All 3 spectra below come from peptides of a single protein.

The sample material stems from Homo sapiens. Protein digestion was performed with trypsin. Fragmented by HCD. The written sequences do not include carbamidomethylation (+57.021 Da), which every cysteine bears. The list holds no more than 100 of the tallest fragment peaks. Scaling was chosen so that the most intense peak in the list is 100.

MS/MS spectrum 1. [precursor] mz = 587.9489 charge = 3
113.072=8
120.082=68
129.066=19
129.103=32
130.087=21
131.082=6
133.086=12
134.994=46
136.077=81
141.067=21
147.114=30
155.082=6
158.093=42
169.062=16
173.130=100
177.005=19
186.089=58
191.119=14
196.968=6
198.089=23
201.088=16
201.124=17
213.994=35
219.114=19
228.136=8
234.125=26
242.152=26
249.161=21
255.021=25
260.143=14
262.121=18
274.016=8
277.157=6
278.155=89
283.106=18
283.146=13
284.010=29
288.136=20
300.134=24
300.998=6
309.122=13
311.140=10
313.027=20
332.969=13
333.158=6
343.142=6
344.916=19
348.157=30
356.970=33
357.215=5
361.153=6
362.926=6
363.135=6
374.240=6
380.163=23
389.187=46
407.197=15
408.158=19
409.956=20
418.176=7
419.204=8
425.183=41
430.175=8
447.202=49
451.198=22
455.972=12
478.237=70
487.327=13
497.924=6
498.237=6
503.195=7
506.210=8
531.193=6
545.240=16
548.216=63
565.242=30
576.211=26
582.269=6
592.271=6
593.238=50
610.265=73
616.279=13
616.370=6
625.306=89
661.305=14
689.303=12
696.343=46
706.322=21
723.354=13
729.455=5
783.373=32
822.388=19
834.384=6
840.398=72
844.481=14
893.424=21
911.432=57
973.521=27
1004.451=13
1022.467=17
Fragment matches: y5 at 625.306, y2 at 278.155, immonium Y at 136.077, b5 at 610.265, y8 at 840.398, y4 at 478.237, immonium F at 120.082, b2 at 186.089, y9 at 911.432, b5-NH3 at 593.238, b4 at 447.202, y3-H2O at 389.187, y6 at 696.343, a2 at 158.093, internal-NFY at 425.183, y1-H2O at 129.103, y7 at 783.373, internal-FAE at 348.157, y1 at 147.114, internal-NF-CO at 234.125, internal-LQ at 242.152, b3 at 300.134, b6-NH3 at 706.322, y9-H2O at 893.424, internal-YL-CO at 249.161, y1-NH3 at 130.087, internal-AF at 219.114, internal-AG at 129.066, y8-H2O at 822.388, b3-NH3 at 283.106, internal-NF at 262.121, y10-NH3 at 1022.467, b2-NH3 at 169.062, internal-AE at 201.088, y3 at 407.197, internal-AF-CO at 191.119, y2-H2O at 260.143, internal-FY-CO at 283.146, b6 at 723.354, internal-FY at 311.140, b4-NH3 at 430.175, a4 at 419.204, internal-YL at 277.157, parent-NH3^3 at 582.269, internal-ANF at 333.158, b7-NH3 at 834.384
Best candidate: NANFYLQAGSAFAEMK
How sure: confident, 99%
Alternative assignments: none close

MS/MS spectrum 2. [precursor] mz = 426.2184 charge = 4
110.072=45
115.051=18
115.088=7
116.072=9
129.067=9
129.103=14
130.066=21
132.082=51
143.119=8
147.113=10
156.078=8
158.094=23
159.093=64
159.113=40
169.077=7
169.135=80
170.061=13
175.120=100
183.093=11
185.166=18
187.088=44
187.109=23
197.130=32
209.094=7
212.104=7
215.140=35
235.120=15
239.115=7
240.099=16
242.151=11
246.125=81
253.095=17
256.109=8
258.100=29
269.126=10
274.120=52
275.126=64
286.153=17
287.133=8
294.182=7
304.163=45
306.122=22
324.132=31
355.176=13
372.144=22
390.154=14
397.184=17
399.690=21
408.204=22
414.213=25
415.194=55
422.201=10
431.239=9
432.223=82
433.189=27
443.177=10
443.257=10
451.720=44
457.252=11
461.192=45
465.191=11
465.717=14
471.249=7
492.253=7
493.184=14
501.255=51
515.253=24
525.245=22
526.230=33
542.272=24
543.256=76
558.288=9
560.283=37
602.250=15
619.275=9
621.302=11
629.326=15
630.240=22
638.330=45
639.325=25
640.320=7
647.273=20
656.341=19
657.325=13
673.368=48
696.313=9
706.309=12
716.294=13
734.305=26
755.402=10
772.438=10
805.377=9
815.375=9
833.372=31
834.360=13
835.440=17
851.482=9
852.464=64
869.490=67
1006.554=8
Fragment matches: y1 at 175.120, y3 at 432.223, y4-NH3 at 543.256, y7 at 869.490, y7-NH3 at 852.464, immonium W at 159.093, y3-NH3 at 415.194, y5 at 673.368, y2 at 304.163, internal-ADHH at 461.192, immonium H at 110.072, a2 at 159.113, y4 at 560.283, b7 at 833.372, internal-ADH at 324.132, y3-H2O at 414.213, y4-H2O at 542.272, b9^2 at 515.253, y1-NH3 at 158.094, b2 at 187.109, y5-NH3 at 656.341, y2-H2O at 286.153, b8^2 at 465.717, internal-DHH at 390.154, b3-H2O at 355.176, y10-NH3^2 at 621.302, y6-NH3 at 755.402, y6 at 772.438, a7 at 805.377, b6 at 696.313, y2-NH3 at 287.133, y8 at 1006.554, internal-HHPV at 471.249
Best candidate: VSWADHHPVLQQQ[+0.9840]R
How sure: fairly confident, 90%
Alternative assignments: VSWADHHPVLQQ[+0.9840]QR - doubtful, 5%
Too few site-determining ions to place the modification firmly.

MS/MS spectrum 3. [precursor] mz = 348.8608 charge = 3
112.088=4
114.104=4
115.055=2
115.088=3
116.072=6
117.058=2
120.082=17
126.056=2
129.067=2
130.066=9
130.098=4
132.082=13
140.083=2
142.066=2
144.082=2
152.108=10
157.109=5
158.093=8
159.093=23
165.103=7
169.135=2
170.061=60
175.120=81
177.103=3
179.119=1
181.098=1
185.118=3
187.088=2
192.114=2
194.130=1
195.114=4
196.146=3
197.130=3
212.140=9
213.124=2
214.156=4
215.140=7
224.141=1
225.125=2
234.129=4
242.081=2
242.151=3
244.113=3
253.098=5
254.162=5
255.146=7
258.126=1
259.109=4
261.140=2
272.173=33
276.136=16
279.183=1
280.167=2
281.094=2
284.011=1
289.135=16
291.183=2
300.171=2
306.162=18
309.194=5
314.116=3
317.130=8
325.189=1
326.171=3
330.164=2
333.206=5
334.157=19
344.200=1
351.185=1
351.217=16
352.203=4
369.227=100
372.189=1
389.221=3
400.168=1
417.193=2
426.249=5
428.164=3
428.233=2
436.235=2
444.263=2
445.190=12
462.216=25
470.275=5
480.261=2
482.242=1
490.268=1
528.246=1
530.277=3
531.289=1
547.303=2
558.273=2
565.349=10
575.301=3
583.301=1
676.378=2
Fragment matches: y3 at 369.227, y1 at 175.120, y2 at 272.173, b3 at 462.216, immonium W at 159.093, b2 at 334.157, a2 at 306.162, immonium F at 120.082, y3-H2O at 351.217, internal-FQ at 276.136, b3-NH3 at 445.190, y5-H2O at 565.349, y1-NH3 at 158.093, y2-NH3 at 255.146, internal-LT at 215.140, y2-H2O at 254.162, y1-H2O at 157.109, y4 at 470.275, immonium R-NH3 at 112.088, internal-PP at 195.114, y3-NH3 at 352.203, internal-QL-CO at 214.156, internal-LT-H2O at 197.130, internal-QL at 242.151, internal-FQL at 389.221, y3^2 at 185.118, b4 at 575.301, b4-NH3 at 558.273, a4 at 547.303, internal-FQLT at 490.268
Best candidate: WFQLTPPR
How sure: confident, 99%
Alternative assignments: none close

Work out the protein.
Polyunsaturated fatty acid lipoxygenase ALOX15B (ALOX15B, O15296).

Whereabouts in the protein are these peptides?
WFQLTPPR (91-98), VSWADHHPVLQQQR (125-138), NANFYLQAGSAFAEMK (181-196).

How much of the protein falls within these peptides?
6% coverage, from 38 of 676 residues.